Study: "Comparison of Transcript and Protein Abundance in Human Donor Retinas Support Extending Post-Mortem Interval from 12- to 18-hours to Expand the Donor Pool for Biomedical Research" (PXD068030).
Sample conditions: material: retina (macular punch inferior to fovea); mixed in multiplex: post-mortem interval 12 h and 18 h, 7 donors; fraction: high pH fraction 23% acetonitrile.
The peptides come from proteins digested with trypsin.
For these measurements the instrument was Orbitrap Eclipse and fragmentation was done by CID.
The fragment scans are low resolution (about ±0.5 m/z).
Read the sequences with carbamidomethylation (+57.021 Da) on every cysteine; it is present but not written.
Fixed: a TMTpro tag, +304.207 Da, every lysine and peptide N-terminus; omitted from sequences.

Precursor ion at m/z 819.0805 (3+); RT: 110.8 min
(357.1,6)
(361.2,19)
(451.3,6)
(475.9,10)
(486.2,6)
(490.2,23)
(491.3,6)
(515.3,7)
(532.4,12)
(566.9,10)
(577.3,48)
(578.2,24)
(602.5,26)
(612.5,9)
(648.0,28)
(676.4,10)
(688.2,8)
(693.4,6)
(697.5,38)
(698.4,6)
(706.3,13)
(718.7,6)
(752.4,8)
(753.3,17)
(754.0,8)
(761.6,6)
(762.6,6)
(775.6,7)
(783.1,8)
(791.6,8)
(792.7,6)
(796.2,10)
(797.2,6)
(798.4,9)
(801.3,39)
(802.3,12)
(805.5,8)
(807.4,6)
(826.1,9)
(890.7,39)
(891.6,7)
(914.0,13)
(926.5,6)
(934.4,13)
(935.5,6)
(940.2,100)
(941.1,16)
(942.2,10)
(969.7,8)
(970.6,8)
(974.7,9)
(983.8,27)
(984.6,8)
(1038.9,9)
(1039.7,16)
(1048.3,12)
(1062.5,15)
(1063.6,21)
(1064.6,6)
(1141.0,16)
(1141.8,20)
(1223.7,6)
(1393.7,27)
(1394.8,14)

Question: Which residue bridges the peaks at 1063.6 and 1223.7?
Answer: gap=160.1; residue=cysteine (C) with carbamidomethylation; residue mass=160.0

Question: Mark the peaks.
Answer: y2 361.2, y3 490.2, y4 577.3, y5 676.4, y6 805.5, y7 934.4, y8 1062.5, y12++ 753.3, b3 693.4, b5++ 475.9, b6 1063.6, b7 1223.7, b7++ 612.5, b8++ 648.0, b9 1393.7, b9++ 697.5, b10++ 761.6, b11++ 826.1, b12++ 890.7, b13++ 940.2, b14++ 983.8, b15++ 1048.3, b16++ 1141.0, b10-H2O++ 752.4, y3 13C 491.3, y4 13C 578.2, y7 13C 935.5, b6 13C 1064.6, b9 13C 1394.8

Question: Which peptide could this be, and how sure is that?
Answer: FLQQELCAVQEEVSEWR [0.99]

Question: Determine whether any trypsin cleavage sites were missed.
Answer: None present.

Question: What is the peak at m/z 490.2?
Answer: The peak at m/z 490.2 is assigned to y3, which represents the last 3 residues (EWR), charge 1+.

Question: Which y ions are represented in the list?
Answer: y2, y3, y4, y5, y6, y7, y8 and y12.